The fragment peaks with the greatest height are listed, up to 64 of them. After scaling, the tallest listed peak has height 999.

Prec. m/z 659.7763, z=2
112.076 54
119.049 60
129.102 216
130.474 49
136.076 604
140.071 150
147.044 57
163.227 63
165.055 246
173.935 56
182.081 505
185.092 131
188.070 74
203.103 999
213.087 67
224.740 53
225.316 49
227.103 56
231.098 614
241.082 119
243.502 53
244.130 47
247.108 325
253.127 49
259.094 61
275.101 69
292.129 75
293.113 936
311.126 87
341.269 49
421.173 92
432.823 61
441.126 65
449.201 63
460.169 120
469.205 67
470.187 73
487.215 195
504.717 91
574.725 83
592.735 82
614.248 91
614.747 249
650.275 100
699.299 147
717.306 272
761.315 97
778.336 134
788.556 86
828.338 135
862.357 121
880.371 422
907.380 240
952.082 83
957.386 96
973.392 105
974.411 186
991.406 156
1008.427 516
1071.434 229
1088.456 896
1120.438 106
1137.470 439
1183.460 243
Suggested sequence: TENDKEYQEY
How sure: firm
Elemental formula: C56H79N13O24 | Precursor error: +1.5 ppm | Intensity explained: 66% | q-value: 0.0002
Assignments:
136.076,imm Y
182.081,y1
203.103,a2
213.087,b2-H2O
231.098,b2
244.130,int. DK
292.129,int. YQ
293.113,y2-H2O
311.126,y2
421.173,y3-H2O
460.169,b4
487.215,int. ENDK
504.717,b8^2
699.299,b6-H2O
717.306,b6
862.357,b7-H2O
880.371,b7
957.386,y7-NH3
974.411,y7
991.406,b8-NH3
1008.427,b8
1071.434,y8-NH3
1088.456,y8
1120.438,b9-NH3
1137.470,b9

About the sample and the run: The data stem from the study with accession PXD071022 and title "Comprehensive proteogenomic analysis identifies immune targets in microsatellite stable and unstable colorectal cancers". The sample was taken from Homo sapiens. Measurement was carried out with no protease digestion. Instrument for these spectra: Orbitrap Ascend.